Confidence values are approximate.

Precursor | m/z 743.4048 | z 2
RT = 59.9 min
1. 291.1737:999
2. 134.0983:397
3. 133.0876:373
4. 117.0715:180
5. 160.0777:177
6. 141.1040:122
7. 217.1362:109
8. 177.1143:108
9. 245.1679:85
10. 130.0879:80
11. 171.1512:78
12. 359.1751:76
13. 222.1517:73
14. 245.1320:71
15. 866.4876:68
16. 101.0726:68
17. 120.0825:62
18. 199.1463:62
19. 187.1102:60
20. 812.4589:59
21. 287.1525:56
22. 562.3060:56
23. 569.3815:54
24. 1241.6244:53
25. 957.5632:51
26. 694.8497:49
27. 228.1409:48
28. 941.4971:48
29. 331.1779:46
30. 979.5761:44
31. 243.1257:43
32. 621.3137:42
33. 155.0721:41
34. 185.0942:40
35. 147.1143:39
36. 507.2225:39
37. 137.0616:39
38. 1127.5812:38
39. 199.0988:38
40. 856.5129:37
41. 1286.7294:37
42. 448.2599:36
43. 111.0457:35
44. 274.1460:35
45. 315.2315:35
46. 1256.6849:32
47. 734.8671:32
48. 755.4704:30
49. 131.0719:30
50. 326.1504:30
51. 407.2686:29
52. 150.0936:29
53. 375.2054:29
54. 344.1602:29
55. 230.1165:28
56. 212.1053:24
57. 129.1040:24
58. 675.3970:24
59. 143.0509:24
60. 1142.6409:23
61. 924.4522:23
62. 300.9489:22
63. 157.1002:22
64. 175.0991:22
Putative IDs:
  [Carbamidomethyl]-ATNYLSAGMIFLK | 40%
  anything else | 60%
Identified fragments:
m/z 101.0726: a1
m/z 120.0825: immonium F
m/z 129.1040: y1-H2O
m/z 130.0879: y1-NH3
m/z 147.1143: y1
m/z 212.1053: b2-H2O
m/z 230.1165: b2
m/z 326.1504: b3-H2O
m/z 344.1602: b3
m/z 407.2686: y3
m/z 507.2225: b4
m/z 866.4876: y8
m/z 979.5761: y9
m/z 1142.6409: y10
m/z 1256.6849: y11

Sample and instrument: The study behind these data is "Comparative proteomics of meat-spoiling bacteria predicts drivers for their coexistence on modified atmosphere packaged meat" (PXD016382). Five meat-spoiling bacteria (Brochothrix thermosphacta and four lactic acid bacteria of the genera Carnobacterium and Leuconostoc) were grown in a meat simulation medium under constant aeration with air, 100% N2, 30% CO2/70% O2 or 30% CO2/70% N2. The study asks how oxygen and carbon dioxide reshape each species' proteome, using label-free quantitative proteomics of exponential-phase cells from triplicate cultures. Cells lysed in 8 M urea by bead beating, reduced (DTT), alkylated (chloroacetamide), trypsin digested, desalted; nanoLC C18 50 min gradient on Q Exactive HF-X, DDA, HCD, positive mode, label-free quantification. Digestion was done with trypsin. Mass spectrometer: Q Exactive HF-X. Fragmentation method: HCD.